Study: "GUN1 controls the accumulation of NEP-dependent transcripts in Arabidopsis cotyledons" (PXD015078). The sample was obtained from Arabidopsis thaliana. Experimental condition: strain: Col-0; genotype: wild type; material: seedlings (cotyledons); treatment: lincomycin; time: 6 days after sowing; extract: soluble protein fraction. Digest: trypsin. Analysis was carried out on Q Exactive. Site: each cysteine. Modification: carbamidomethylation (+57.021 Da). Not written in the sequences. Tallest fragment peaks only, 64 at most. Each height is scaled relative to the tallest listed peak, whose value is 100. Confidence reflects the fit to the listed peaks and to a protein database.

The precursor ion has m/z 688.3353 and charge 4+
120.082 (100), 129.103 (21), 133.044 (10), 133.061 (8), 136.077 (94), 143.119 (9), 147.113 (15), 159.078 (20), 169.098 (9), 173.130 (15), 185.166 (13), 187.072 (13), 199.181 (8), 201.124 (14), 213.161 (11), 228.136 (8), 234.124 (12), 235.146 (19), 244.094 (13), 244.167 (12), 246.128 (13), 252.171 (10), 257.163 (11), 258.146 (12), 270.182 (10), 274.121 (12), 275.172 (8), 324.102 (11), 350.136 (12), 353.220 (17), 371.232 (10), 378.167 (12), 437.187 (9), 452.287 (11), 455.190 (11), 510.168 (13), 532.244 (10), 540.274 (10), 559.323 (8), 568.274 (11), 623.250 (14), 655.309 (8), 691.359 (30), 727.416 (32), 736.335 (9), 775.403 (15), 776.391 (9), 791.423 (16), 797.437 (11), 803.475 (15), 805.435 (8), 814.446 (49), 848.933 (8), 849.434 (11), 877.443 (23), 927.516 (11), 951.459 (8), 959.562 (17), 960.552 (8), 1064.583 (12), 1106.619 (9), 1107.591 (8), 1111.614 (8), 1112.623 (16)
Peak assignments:
147.11  y1
275.17  y2
559.32  y5
727.42  y7
814.45  y8
1064.58  y10
691.36  y13^2
791.42  y15^2
848.93  y16^2
877.44  y17^2
187.07  b2
350.14  b3
510.17  b4
623.25  b5
736.34  b6
129.10  y1-H2O
257.16  y2-H2O
258.15  y2-NH3
371.23  y3-NH3
159.08  a2
169.10  int PA
173.13  int SI-CO
201.12  int SI
228.14  int LN
246.13  int CL-CO
274.12  int CL
324.10  int YC
437.19  int YCL
455.19  int TTDH
120.08  immonium F
133.04  immonium C(cam)
136.08  immonium Y
849.43  y16^2 iso1
Match: DAYCLLNFGDSITTDHISPAGNIQK
Estimated probability: 0.99
Chemical formula: C119H184N32O41S
Theoretical neutral mass: 2749.3017 Da
Explained intensity: 65%
Backbone bonds with an ion: 15 of 24
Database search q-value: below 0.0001
Neutral mass: 2749.312 Da
Residues whose order the peaks leave open: D1-A2, N7-F8, S11-I12, T13-D15, H16-I17, P19-A20, G21-I23